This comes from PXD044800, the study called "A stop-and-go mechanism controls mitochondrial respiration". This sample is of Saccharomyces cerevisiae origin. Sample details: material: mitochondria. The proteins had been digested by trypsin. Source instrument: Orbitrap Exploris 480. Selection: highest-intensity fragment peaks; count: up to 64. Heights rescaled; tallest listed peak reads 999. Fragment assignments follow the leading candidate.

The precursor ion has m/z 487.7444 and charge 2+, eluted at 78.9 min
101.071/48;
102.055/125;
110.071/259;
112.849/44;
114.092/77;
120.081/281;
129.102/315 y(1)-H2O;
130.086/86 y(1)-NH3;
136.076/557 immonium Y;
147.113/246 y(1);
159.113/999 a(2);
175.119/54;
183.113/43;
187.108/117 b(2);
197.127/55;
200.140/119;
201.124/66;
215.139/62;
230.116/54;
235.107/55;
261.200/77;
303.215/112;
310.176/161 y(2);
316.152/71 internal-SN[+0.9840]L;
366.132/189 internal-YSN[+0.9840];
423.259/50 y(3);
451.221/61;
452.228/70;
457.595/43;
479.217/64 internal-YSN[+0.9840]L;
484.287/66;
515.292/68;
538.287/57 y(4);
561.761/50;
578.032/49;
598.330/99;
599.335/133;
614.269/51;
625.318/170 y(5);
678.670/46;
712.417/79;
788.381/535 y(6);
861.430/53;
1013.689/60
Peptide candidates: {"SVYSN[+0.9840]LYK": "very high, 99%"}
PTMs: deamidation on N5
Chemical formula: C45H67N9O15
Precursor error: -1.5 ppm
Bonds covered: 6 of 7
From protein: ATP synthase subunit g, mitochondrial (ATP20, Q12233)
Position in protein: 53-60
Taxon: Saccharomyces cerevisiae
Neutral mass: 973.474 Da